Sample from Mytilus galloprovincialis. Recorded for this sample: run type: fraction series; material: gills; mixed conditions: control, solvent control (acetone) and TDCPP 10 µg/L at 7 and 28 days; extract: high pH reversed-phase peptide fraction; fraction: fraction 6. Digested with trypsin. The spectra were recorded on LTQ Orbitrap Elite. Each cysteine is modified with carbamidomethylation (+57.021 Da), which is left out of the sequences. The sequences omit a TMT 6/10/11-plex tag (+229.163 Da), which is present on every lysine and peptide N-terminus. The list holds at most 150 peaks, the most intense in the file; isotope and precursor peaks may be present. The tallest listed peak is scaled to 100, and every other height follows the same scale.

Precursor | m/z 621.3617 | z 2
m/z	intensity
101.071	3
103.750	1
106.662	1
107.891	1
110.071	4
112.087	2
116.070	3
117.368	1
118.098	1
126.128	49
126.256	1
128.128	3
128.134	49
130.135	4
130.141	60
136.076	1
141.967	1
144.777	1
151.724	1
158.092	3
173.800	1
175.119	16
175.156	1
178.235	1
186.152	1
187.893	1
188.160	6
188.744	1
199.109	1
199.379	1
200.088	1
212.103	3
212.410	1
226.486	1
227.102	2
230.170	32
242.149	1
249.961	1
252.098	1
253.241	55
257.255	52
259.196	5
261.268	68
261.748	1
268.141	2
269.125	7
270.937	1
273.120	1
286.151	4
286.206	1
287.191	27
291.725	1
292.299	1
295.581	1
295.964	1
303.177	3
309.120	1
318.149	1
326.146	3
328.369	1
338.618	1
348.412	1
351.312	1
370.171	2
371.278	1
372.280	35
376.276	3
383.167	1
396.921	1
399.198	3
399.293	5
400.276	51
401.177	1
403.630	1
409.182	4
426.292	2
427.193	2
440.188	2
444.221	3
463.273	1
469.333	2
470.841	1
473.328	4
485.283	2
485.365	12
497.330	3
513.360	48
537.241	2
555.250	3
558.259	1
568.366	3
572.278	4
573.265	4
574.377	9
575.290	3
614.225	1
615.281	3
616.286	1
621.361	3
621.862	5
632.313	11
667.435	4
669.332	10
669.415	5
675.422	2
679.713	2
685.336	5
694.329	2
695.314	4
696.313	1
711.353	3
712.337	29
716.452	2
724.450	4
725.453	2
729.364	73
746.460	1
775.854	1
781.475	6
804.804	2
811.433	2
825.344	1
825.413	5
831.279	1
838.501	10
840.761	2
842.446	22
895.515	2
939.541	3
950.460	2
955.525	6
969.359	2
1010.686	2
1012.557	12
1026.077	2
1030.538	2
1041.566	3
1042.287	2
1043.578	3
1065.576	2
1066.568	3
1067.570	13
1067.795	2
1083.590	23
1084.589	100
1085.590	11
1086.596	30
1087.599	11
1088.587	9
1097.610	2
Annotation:
  101.071 immonium Q
  112.087 immonium R-NH3
  126.128 reporter
  128.128 reporter
  128.134 reporter
  130.135 reporter
  130.141 reporter
  158.092 y1-NH3
  175.119 y1
  212.103 internal PGG
  230.170 whole tag
  259.196 a1
  269.125 internal PGGG
  273.120 internal GGGT
  286.151 y2-NH3
  287.191 b1
  303.177 y2
  326.146 internal PGGGG
  372.280 a2
  400.276 b2
  427.193 internal PGGGGT
  444.221 y4-NH3
  485.365 a3
  513.360 b3
  558.259 y6-NH3
  575.290 y6
  615.281 y7-NH3
  616.286 y7-NH3 13C
  621.361 parent²⁺
  632.313 y7
  667.435 b5
  711.353 y8-H2O
  712.337 y8-NH3
  724.450 b6
  725.453 b6 13C
  729.364 y8
  781.475 b7
  825.413 y9-NH3
  838.501 b8
  842.446 y9
  939.541 b9
  955.525 y10
Peptide call: GIIPGGGGTQR [firm]
Mods: only the fixed ones | Chemical formula: C50[13C]4H93N16[15N]O16 | Monoisotopic mass: 1240.7091 Da | Mass error: -0.2 ppm | Matched intensity: 51% | Bond coverage: 10 of 10 | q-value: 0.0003 | Observed mass: 1240.709 Da